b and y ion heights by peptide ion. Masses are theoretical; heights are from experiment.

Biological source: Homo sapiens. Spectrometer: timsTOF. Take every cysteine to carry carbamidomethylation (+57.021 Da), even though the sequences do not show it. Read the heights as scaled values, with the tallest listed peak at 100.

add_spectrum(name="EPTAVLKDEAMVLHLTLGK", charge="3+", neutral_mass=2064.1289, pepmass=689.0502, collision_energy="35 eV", mz_array=np.array([317.22,334.71,418.27,440.78,506.30,527.77,531.35,541.82,593.29,642.83,668.41,727.91,781.49,833.98,869.50,880.56,920.02,960.02,1011.60,1054.54,1185.58]), intensity_array=np.array([93,64,53,94,71,83,68,46,59,57,100,39,77,46,47,56,50,38,51,68,14]), assignment=["y3","y6++","y4","y8++","y9++","b10++","y5","y10++","b11++","b12++","y6","y13++","y7","y15++","y16++","y8","y17++","b18++","y9","b10","b11"])

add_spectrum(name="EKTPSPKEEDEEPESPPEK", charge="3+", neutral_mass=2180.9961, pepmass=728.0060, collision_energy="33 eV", mz_array=np.array([359.19,392.20,449.24,470.26,543.28,557.29,571.27,635.79,640.33,686.34,700.31,748.84,783.39,820.37,897.47,912.41,912.43,953.93,962.94,1026.51,1041.47,1399.62]), intensity_array=np.array([25,100,27,22,22,26,30,25,26,21,22,30,45,30,19,34,15,24,19,14,19,46]), assignment=["b3","y7++","b8++","y4","b5","y5","b10++","b11++","b6","y6","b12++","b13++","y7","y14++","b8","y16++","y8","b17++","y17++","b9","y9","b12"])

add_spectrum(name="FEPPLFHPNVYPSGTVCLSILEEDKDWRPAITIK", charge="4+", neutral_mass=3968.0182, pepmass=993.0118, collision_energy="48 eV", mz_array=np.array([277.12,492.80,550.32,589.80,614.36,642.42,671.33,671.88,731.38,800.92,857.46,868.44,914.00,957.52,965.49,984.60,1014.06,1094.08,1099.63,1143.61,1178.60,1194.14,1222.65,1266.16,1314.69,1341.66]), intensity_array=np.array([100,61,27,72,49,29,40,61,52,68,65,6,49,61,43,86,20,96,25,35,34,29,18,41,42,6]), assignment=["b2","y8++","y9++","b10++","y10++","y6","b11++","y11++","b6","y13++","y14++","b7","y15++","y16++","b8","y8","y17++","y18++","y9","y19++","b10","y20++","y21++","y22++","y23++","b11"])